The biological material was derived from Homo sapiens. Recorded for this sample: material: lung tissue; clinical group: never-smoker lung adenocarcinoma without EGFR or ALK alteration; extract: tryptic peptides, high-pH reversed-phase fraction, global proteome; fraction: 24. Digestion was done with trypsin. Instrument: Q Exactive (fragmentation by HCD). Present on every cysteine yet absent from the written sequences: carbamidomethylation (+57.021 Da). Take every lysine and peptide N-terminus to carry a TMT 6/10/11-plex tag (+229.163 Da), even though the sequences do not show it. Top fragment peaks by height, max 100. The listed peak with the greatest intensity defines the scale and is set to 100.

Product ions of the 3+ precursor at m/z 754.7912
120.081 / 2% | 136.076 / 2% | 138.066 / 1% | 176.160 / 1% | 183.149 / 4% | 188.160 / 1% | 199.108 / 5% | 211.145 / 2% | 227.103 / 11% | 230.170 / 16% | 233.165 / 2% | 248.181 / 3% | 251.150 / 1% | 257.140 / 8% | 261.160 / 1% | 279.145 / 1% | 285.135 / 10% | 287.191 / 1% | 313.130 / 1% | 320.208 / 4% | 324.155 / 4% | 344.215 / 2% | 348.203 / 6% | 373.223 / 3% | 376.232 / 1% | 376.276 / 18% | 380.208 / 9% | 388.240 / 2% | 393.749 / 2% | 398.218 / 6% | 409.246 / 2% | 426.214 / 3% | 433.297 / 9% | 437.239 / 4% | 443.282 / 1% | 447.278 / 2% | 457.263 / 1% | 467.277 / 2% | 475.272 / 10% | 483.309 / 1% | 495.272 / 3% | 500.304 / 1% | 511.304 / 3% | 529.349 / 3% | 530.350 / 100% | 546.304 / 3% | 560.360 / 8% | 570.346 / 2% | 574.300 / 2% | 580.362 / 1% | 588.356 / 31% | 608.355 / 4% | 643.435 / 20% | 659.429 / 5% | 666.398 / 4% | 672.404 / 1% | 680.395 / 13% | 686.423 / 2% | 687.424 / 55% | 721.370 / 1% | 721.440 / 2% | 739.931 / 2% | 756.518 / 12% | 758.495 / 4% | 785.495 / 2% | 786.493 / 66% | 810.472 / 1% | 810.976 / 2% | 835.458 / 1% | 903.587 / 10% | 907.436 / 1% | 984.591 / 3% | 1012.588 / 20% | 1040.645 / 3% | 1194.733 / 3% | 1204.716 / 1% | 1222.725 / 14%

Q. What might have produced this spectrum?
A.
#1 GTSIVVPEPLHFLLPGK [99%]

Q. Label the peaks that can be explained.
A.
imm F	120.081
internal PL-CO	183.149
internal PE-CO	199.108
internal PL	211.145
internal PE	227.103
tag ion	230.170
internal FL-CO	233.165
internal LH	251.150
internal HF-CO	257.140
internal FL	261.160
internal HF	285.135
b1	287.191
internal PEP	324.155
internal PLH	348.203
y1	376.276
b2	388.240
internal LHF	398.218
y2	433.297
internal PEPL	437.239
a3	447.278
b3-H2O	457.263
b3	475.272
internal PLHF	495.272
internal LHFL	511.304
y3	530.350
a4	560.360
b4-H2O	570.346
internal PEPLH	574.300
b4	588.356
internal PLHFL	608.355
y4	643.435
a5	659.429
b11(2+)	680.395
b5	687.424
internal PEPLHF	721.370
internal PLHFLL	721.440
y5	756.518
a6	758.495
b6	786.493
b13(2+)	810.472
b13(2+) iso1	810.976
y6	903.587
a8	984.591
b8	1012.588
y7	1040.645
a10	1194.733
b10-H2O	1204.716
b10	1222.725

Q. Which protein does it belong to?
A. Ufm1-specific protease 2 (UFSP2, Q9NUQ7), residues 190 to 206.

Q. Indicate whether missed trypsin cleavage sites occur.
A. Zero.

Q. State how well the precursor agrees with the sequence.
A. Using the theoretical m/z of 754.7924, one obtains an error of -1.6 ppm.